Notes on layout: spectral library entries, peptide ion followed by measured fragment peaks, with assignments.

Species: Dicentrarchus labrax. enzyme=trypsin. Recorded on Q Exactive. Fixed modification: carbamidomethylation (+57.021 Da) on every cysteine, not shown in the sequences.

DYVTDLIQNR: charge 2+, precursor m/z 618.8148
Mz 86.097 intensity 27 label imm L/I
Mz 88.040 intensity 3 label a1
Mz 101.071 intensity 3 label imm Q
Mz 102.055 intensity 2
Mz 110.072 intensity 5
Mz 120.081 intensity 24
Mz 120.085 intensity 2
Mz 129.102 intensity 4
Mz 130.065 intensity 2
Mz 130.086 intensity 2
Mz 136.076 intensity 20 label imm Y
Mz 146.060 intensity 2
Mz 147.113 intensity 3
Mz 158.093 intensity 2 label y1-NH3
Mz 159.091 intensity 2
Mz 169.134 intensity 2
Mz 173.129 intensity 7 label internal VT-CO
Mz 175.119 intensity 9 label y1
Mz 183.113 intensity 2 label internal VT-H2O
Mz 188.071 intensity 2
Mz 191.082 intensity 2
Mz 199.180 intensity 2
Mz 201.123 intensity 9 label internal VT
Mz 206.082 intensity 2
Mz 217.082 intensity 2 label internal TD
Mz 217.097 intensity 3
Mz 229.118 intensity 4 label internal DL
Mz 233.093 intensity 3
Mz 235.144 intensity 2
Mz 251.103 intensity 100 label a2
Mz 255.145 intensity 2
Mz 262.071 intensity 2
Mz 262.118 intensity 2
Mz 272.136 intensity 3 label y2-NH3
Mz 272.172 intensity 2
Mz 279.098 intensity 55 label b2
Mz 289.162 intensity 6 label y2
Mz 298.140 intensity 2 label internal VTD-H2O
Mz 316.150 intensity 4 label internal VTD
Mz 330.165 intensity 4 label internal TDL
Mz 366.141 intensity 2
Mz 377.145 intensity 2
Mz 378.166 intensity 5 label b3
Mz 382.183 intensity 2
Mz 388.160 intensity 2
Mz 400.195 intensity 4 label y3-NH3
Mz 417.220 intensity 16 label y3
Mz 417.248 intensity 1
Mz 429.233 intensity 2 label internal VTDL
Mz 461.203 intensity 1 label b4-H2O
Mz 479.214 intensity 2 label b4
Mz 530.305 intensity 23 label y4
Mz 548.282 intensity 2
Mz 643.388 intensity 29 label y5
Mz 695.351 intensity 3
Mz 758.415 intensity 24 label y6
Mz 774.423 intensity 2
Mz 790.413 intensity 2
Mz 815.435 intensity 2
Mz 841.446 intensity 2 label y7-H2O
Mz 842.437 intensity 3 label y7-NH3
Mz 859.463 intensity 50 label y7
Mz 869.442 intensity 3
Mz 958.531 intensity 15 label y8
Confidence in the match: 0.99

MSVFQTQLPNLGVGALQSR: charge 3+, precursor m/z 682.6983
Mz 147.113 intensity 27
Mz 157.061 intensity 9
Mz 159.092 intensity 7
Mz 167.081 intensity 7
Mz 169.134 intensity 10
Mz 171.064 intensity 10
Mz 175.119 intensity 13 label y1
Mz 183.077 intensity 7
Mz 187.108 intensity 8
Mz 197.128 intensity 14
Mz 199.072 intensity 35
Mz 200.139 intensity 7
Mz 201.087 intensity 21
Mz 212.103 intensity 39
Mz 216.098 intensity 11
Mz 217.082 intensity 13
Mz 219.080 intensity 9 label b2
Mz 230.114 intensity 12
Mz 242.150 intensity 7 label internal GAL
Mz 252.098 intensity 45
Mz 262.140 intensity 15
Mz 270.109 intensity 43
Mz 276.135 intensity 7
Mz 286.104 intensity 21
Mz 288.119 intensity 8
Mz 298.212 intensity 7
Mz 300.139 intensity 15 label b3-H2O
Mz 304.114 intensity 8
Mz 318.148 intensity 7 label b3
Mz 325.188 intensity 12 label internal LPN
Mz 343.234 intensity 12
Mz 349.172 intensity 57
Mz 367.234 intensity 7
Mz 371.156 intensity 9
Mz 381.141 intensity 17
Mz 382.208 intensity 7 label internal PNLG
Mz 390.209 intensity 7 label y3
Mz 399.151 intensity 57
Mz 417.162 intensity 48
Mz 448.241 intensity 18
Mz 503.295 intensity 16 label y4
Mz 530.246 intensity 47
Mz 535.273 intensity 62
Mz 574.332 intensity 15 label y5
Mz 601.283 intensity 40
Mz 631.353 intensity 100 label y6
Mz 648.357 intensity 36
Mz 662.388 intensity 7
Mz 715.367 intensity 8
Mz 730.420 intensity 21 label y7
Mz 761.440 intensity 31
Mz 762.444 intensity 49
Mz 787.443 intensity 76 label y8
Mz 832.479 intensity 46
Mz 833.481 intensity 87
Mz 900.525 intensity 17 label y9
Mz 917.452 intensity 8 label b8-H2O
Mz 935.464 intensity 11 label b8
Mz 945.562 intensity 25
Mz 946.566 intensity 57
Mz 1014.571 intensity 10 label y10
Mz 1075.602 intensity 13
Mz 1111.624 intensity 27 label y11
Mz 1162.637 intensity 10
Confidence in the match: 0.99